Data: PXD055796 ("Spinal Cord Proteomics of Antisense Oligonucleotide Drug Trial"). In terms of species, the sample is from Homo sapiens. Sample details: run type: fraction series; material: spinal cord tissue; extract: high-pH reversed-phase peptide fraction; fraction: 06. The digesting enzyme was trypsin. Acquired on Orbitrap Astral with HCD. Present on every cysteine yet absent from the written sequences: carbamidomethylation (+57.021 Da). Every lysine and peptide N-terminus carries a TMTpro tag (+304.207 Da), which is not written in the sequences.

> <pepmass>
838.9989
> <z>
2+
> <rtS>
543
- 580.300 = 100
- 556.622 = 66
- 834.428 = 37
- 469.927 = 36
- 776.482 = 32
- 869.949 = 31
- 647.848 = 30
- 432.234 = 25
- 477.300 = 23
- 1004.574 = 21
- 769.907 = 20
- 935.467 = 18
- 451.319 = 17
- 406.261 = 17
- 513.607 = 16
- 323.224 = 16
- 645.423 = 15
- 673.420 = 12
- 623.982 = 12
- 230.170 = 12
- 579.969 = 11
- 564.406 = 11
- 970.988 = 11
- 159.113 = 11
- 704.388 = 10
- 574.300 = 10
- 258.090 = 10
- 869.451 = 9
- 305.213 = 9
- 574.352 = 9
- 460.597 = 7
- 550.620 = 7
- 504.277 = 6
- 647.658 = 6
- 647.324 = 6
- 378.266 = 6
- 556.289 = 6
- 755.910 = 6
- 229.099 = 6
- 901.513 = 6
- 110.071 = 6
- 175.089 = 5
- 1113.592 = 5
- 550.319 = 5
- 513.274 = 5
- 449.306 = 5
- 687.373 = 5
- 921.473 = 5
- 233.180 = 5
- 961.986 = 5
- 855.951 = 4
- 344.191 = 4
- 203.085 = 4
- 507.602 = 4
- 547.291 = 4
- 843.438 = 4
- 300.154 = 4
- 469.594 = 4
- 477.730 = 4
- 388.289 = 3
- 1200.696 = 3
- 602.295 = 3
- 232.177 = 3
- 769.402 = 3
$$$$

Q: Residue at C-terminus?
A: Lysine (K)

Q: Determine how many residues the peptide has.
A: Residues: 10.

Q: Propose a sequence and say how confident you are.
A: TAPVPMPDLK (99%)

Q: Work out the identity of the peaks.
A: 451.319 (y1) | 564.406 (y2) | 776.482 (y4) | 1004.574 (y6) | 1200.696 (y8) | 406.261 (b1) | 477.300 (b2) | 574.352 (b3) | 673.420 (b4) | 901.513 (b6) | 1113.592 (b8) | 378.266 (a1) | 449.306 (a2) | 645.423 (a4) | 305.213 (cleaved tag)

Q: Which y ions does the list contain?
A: y1, y2, y4, y6 and y8.